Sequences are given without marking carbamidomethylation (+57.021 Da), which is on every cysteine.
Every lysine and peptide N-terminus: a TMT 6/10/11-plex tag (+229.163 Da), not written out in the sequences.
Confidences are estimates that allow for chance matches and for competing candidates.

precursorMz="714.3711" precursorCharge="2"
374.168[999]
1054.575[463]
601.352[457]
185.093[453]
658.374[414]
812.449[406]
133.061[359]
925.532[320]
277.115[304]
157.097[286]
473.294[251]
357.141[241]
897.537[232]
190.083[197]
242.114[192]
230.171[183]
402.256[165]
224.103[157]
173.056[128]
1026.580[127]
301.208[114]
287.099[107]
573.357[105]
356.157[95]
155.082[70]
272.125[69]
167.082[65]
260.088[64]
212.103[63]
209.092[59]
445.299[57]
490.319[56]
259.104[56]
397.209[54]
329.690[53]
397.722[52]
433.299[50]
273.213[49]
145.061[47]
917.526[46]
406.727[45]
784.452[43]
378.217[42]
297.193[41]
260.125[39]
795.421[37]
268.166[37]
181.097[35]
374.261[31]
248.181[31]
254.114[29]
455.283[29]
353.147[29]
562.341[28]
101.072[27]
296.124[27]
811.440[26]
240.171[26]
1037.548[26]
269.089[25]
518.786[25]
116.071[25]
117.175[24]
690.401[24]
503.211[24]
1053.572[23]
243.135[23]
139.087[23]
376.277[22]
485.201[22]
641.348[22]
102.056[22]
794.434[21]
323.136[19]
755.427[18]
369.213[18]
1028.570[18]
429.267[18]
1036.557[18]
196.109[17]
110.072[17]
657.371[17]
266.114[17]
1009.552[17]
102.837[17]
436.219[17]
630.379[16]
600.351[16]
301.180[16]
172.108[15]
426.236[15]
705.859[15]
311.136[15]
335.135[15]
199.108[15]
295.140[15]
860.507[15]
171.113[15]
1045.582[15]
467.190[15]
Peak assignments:
mz,ion
133.061,y1
190.083,y2
277.115,y3
374.168,y4
503.211,y5
301.208,b1
402.256,b2
473.294,b3
601.352,b4
658.374,b5
755.427,b6
812.449,b7
925.532,b8
1054.575,b9
173.056,y2-17
259.104,y3-18
260.088,y3-17
356.157,y4-18
357.141,y4-17
485.201,y5-18
455.283,b3-18
641.348,b5-17
794.434,b7-18
795.421,b7-17
1036.557,b9-18
1037.548,b9-17
273.213,a1
374.261,a2
445.299,a3
573.357,a4
630.379,a5
784.452,a7
897.537,a8
1026.580,a9
705.859,parent-17(2+)
145.061,int SG
155.082,int GP
157.097,int PS-28
167.082,int PS-18
171.113,int GL
185.093,int PS
212.103,int GPG
224.103,int PSG-18
242.114,int PSG
243.135,int LE
268.166,int PGL
397.209,int PGLE
101.072,imm(Q)
102.056,imm(E)
230.171,cleaved tag
Call: ATAQGPGLEPSGN (99%)
Modified residues: only the fixed ones; Theoretical neutral mass: 1426.7255 Da; Precursor mass error: +1.5 ppm; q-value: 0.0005; Species: Oreochromis niloticus; Neutral mass: 1426.728 Da; Peptide ends: one end was not made by the enzyme; Residues the ladder does not order: none

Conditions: Origin (species): Oreochromis niloticus niloticus. The sample: fraction: 5. The protease here was trypsin. The spectra come from Q Exactive, and fragmentation was by HCD.